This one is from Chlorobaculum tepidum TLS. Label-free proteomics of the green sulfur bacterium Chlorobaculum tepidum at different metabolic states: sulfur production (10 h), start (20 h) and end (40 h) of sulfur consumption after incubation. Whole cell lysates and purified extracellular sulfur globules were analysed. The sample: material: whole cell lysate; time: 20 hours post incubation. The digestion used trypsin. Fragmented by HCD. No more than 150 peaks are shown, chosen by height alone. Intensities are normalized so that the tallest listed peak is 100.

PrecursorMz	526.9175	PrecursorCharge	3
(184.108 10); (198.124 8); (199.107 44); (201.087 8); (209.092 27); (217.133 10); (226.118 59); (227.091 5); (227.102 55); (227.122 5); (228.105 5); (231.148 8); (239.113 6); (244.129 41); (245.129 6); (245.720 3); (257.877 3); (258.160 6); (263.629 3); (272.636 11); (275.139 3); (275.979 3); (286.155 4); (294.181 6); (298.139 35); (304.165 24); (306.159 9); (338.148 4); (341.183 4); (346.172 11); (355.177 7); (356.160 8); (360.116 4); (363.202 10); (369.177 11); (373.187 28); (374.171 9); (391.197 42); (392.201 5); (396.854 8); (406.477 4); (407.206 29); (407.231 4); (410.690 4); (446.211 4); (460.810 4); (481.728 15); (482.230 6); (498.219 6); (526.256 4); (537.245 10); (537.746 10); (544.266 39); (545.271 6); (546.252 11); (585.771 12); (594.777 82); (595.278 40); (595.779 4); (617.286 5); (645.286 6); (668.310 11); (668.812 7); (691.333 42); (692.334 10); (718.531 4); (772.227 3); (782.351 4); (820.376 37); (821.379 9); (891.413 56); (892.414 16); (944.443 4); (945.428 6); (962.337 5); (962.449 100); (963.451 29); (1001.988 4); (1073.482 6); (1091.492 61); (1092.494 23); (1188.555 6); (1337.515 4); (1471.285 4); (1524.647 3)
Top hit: DKFPEAAEFHTMR
Est. probability: 99%
Other possibilities: n/a
Modifications: none
Molecular formula: C70H103N19O21S
Calculated monoisotopic mass: 1577.7297 Da
Error: +0.6 ppm
Share of listed intensity explained: 83%
Protein: Sulfite reductase, dissimilatory-type, alpha subunit (dsrA-1, Q8K5E9)
Position in protein: 100-112
Protein's organism: Chlorobaculum tepidum
Observed mass: 1577.731 Da
Order not fixed by the main ion series: D1-K2, M12-R13
Peak labels:
- 962.45: y8
- 594.78: y10(2+)
- 1091.49: y9
- 226.12: b2-H2O
- 891.41: y7
- 227.10: b2-NH3
- 691.33: y5
- 391.20: b3
- 244.13: b2
- 595.28: y10(2+) iso1
- 544.27: y4
- 820.38: y6
- 298.14: internal PEA
- 963.45: y8 iso1
- 407.21: y3
- 373.19: b3-H2O
- 1092.49: y9 iso1
- 892.41: y7 iso1
- 481.73: y8(2+)
- 585.77: y10-H2O(2+)
- 272.64: y4(2+)
- 346.17: y5(2+)
- 668.31: y11(2+)
- 546.25: y9(2+)
- 369.18: internal PEAA
- 217.13: internal FP-CO
- 537.25: y9-H2O(2+)
- 692.33: y5 iso1
- 537.75: y9-H2O(2+) iso1
- 363.20: a3
- 821.38: y6 iso1
- 306.16: y2
- 374.17: b3-NH3
- 396.85: y10(3+)
- 201.09: internal EA
- 668.81: y11(2+) iso1
- 245.13: internal FP
- 645.29: internal PEAAEF
- 1073.48: y9-H2O
- 498.22: internal PEAAE
- 482.23: y8(2+) iso1
- 239.11: internal HT
- 545.27: y4 iso1
- 945.43: y8-NH3
- 1188.56: y10
- 392.20: b3 iso1
- 228.11: b2-NH3 iso1
- 617.29: b5
- 227.12: b2-H2O iso1
- 446.21: y7(2+)
- 526.26: y4-H2O
- 595.78: y10(2+) iso2
- 944.44: y8-H2O
- 410.69: y6(2+)
- 263.63: y4-H2O(2+)